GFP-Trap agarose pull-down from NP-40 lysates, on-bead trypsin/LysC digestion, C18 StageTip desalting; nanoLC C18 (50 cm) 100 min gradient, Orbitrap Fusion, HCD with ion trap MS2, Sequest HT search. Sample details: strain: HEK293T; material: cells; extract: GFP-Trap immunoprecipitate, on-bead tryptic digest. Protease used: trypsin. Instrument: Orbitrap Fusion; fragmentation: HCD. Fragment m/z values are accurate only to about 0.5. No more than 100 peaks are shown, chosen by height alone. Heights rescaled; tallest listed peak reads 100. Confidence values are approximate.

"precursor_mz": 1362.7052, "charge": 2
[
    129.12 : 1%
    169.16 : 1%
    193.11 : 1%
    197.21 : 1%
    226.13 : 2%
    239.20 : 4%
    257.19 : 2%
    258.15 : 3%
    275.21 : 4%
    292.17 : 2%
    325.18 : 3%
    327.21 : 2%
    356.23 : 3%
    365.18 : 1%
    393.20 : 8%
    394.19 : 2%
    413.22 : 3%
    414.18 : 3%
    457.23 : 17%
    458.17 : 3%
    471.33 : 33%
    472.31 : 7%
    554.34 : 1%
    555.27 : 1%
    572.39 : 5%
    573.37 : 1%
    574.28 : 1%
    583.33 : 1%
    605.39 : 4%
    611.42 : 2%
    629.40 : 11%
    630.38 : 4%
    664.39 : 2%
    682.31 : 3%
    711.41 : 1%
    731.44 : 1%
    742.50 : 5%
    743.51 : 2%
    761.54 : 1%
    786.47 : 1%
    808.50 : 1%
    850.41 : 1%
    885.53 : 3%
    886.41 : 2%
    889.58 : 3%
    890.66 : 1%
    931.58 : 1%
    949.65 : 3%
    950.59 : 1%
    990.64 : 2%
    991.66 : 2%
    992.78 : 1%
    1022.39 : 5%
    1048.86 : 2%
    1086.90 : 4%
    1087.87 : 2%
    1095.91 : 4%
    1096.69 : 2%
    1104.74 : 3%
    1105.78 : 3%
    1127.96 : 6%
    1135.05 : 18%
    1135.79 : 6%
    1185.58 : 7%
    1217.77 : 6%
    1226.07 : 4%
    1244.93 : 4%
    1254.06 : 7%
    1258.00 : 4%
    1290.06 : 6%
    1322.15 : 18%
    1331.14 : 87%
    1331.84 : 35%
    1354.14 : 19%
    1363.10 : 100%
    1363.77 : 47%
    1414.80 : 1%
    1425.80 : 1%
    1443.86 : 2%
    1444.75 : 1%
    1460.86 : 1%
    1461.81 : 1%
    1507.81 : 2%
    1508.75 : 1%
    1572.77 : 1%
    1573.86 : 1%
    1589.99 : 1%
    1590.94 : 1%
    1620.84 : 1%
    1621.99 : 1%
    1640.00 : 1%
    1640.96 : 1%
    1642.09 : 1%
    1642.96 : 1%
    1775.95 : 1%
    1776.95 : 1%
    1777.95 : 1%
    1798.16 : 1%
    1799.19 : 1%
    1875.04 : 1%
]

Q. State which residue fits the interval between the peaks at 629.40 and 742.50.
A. Observed 113.10, residue mass 113.08, matched to leucine or isoleucine (L/I).

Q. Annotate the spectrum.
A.
275.21,y2 +QK
471.33,y4 +PV
572.39,y5 +T
629.40,y6 +G
742.50,y7 +L
889.58,y8 +F
990.64,y9 +T
1104.74,y10 +N
1217.77,y11 +I
1135.05,y21^2
1254.06,y23^2 +HT
457.23,b4
682.31,b6 +PK
949.65,b9 +PAV
1135.79,b11 +GE
1507.81,b14 +EKD
1620.84,b15 +I
257.19,y2-18
258.15,y2-17
611.42,y6-18
664.39,b6-18
458.17,b4 isotope
472.31,y4 isotope
573.37,y5 isotope
630.38,y6 isotope
743.51,y7 isotope
890.66,y8 isotope
950.59,b9 isotope
1508.75,b14 isotope

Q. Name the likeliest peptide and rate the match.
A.
- AM(+15.99)HTPKPAVGEEKDINTFLGTPVQK: 99%